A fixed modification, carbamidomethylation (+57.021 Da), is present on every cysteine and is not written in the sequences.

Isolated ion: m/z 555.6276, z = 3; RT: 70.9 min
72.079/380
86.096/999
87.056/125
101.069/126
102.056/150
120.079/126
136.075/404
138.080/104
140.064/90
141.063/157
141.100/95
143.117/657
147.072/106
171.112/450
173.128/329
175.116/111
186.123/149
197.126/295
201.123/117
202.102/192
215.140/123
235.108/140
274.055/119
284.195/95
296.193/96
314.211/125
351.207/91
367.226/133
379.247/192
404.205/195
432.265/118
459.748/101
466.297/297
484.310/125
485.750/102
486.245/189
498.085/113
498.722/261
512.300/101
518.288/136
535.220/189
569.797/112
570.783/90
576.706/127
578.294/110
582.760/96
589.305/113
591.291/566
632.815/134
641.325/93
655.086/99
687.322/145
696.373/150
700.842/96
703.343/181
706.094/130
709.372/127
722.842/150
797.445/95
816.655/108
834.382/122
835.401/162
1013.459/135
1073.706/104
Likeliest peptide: AVITVPAYFNDK(+43.01)QR, 0.40
Fragment ions: 72.079 Imm-V; 86.096 Imm-L/I; 87.056 Imm-N; 120.079 Imm-F; 136.075 Imm-Y; 143.117 a2; 171.112 b2; 173.128 TV-CO internal; 175.116 y1; 197.126 VP internal; 201.123 TV internal; 215.140 IT internal; 235.108 AY internal; 284.195 b3; 466.297 b5-H2O; 484.310 b5; 498.722 y7-NH3++; 589.305 y4; 591.291 y9++; 703.343 y5; 797.445 b8-H2O

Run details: Biological source: Haloferax mediterranei ATCC 33500. Sample conditions: strain: R-4 (ATCC 33500); material: membrane fraction (detergent micelles); genotype: wild type; treatment: anaerobic with 50 mM nitrate (denitrifying); time: 6 days anaerobic incubation; medium: 20% salt water with 0.5% yeast extract; extract: Triton X-100 solubilised membrane proteins; method: reversed-phase peptide LC, positive ESI QTOF, Auto MS/MS. Protease used: trypsin. Fragmentation mode: CID.